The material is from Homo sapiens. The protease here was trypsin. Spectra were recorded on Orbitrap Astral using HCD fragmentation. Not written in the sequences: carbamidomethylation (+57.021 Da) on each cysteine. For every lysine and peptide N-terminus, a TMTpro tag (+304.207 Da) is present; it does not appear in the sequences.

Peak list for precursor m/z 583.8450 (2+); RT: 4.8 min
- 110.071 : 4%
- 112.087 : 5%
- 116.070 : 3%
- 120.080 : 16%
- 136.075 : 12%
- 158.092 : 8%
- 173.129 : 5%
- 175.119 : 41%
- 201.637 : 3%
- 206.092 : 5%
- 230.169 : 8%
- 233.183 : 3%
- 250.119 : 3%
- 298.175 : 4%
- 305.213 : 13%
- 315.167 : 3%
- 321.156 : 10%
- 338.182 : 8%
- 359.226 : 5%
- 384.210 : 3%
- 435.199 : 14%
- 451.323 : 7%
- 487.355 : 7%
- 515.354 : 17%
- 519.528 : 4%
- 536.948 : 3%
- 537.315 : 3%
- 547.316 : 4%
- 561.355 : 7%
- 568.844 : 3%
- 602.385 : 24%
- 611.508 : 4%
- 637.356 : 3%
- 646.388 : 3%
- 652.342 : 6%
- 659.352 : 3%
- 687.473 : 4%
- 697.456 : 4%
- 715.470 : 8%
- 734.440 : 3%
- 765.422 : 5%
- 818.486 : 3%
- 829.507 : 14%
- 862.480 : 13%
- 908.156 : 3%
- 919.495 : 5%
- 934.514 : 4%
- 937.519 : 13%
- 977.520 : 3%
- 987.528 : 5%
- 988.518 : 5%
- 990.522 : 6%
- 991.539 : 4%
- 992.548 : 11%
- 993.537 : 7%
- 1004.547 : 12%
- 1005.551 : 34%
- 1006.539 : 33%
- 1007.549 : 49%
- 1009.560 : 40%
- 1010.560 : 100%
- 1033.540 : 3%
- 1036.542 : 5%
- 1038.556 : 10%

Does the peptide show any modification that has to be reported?
None to report.

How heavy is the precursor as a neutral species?
Applying (m/z − 1.00728) × 2 yields 1165.675 Da.

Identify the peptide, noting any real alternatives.
PISINYR (prob. 0.99)

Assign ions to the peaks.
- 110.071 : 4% [n/a]
- 112.087 : 5% [R-NH3 immonium]
- 116.070 : 3% [n/a]
- 120.080 : 16% [n/a]
- 136.075 : 12% [Y immonium]
- 158.092 : 8% [y1-NH3]
- 173.129 : 5% [n/a]
- 175.119 : 41% [y1]
- 201.637 : 3% [n/a]
- 206.092 : 5% [n/a]
- 230.169 : 8% [n/a]
- 233.183 : 3% [n/a]
- 250.119 : 3% [n/a]
- 298.175 : 4% [n/a]
- 305.213 : 13% [intact tag]
- 315.167 : 3% [int SIN]
- 321.156 : 10% [y2-NH3]
- 338.182 : 8% [y2]
- 359.226 : 5% [n/a]
- 384.210 : 3% [n/a]
- 435.199 : 14% [y3-NH3]
- 451.323 : 7% [n/a]
- 487.355 : 7% [a2]
- 515.354 : 17% [b2]
- 519.528 : 4% [n/a]
- 536.948 : 3% [n/a]
- 537.315 : 3% [n/a]
- 547.316 : 4% [n/a]
- 561.355 : 7% [n/a]
- 568.844 : 3% [n/a]
- 602.385 : 24% [b3]
- 611.508 : 4% [n/a]
- 637.356 : 3% [n/a]
- 646.388 : 3% [n/a]
- 652.342 : 6% [y5]
- 659.352 : 3% [n/a]
- 687.473 : 4% [a4]
- 697.456 : 4% [b4-H2O]
- 715.470 : 8% [b4]
- 734.440 : 3% [n/a]
- 765.422 : 5% [y6]
- 818.486 : 3% [n/a]
- 829.507 : 14% [b5]
- 862.480 : 13% [n/a]
- 908.156 : 3% [n/a]
- 919.495 : 5% [n/a]
- 934.514 : 4% [n/a]
- 937.519 : 13% [n/a]
- 977.520 : 3% [n/a]
- 987.528 : 5% [n/a]
- 988.518 : 5% [n/a]
- 990.522 : 6% [n/a]
- 991.539 : 4% [n/a]
- 992.548 : 11% [n/a]
- 993.537 : 7% [n/a]
- 1004.547 : 12% [n/a]
- 1005.551 : 34% [n/a]
- 1006.539 : 33% [n/a]
- 1007.549 : 49% [n/a]
- 1009.560 : 40% [n/a]
- 1010.560 : 100% [n/a]
- 1033.540 : 3% [n/a]
- 1036.542 : 5% [n/a]
- 1038.556 : 10% [n/a]

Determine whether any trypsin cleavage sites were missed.
Missed cleavages: none.

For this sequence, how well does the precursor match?
Against the calculated m/z of 583.8463, the error is -2.2 ppm.